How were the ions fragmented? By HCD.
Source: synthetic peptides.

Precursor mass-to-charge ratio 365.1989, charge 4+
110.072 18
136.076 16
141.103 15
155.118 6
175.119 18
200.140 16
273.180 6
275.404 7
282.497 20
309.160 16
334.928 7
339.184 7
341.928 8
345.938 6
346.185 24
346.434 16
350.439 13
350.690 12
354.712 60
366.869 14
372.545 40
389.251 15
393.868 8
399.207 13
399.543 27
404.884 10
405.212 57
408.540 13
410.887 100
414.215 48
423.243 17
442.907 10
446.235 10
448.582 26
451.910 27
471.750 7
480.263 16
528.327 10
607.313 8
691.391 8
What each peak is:
175.119 y(1)
389.251 y(3)
273.180 y(4)(2+)
354.712 y(5)(2+)
423.243 y(6)(2+)
282.497 y(6)(3+)
480.263 y(7)(2+)
372.545 y(8)(3+)
410.887 y(9)(3+)
448.582 y(10)(3+)
528.327 y(4)-NH3
691.391 y(5)-NH3
471.750 y(7)-NH3(2+)
607.313 y(9)-NH3(2+)
200.140 a(2)
110.072 H immonium
136.076 Y immonium
Leading candidate: NIDRNHYRTLR
Est. probability: 0.99
Mods: none
Elemental formula: C61H100N24O18
Mass error: +1.2 ppm
Share of listed intensity explained: 52%
Backbone bonds with an ion: 9 of 10
Residues the ladder does not order: T9-L10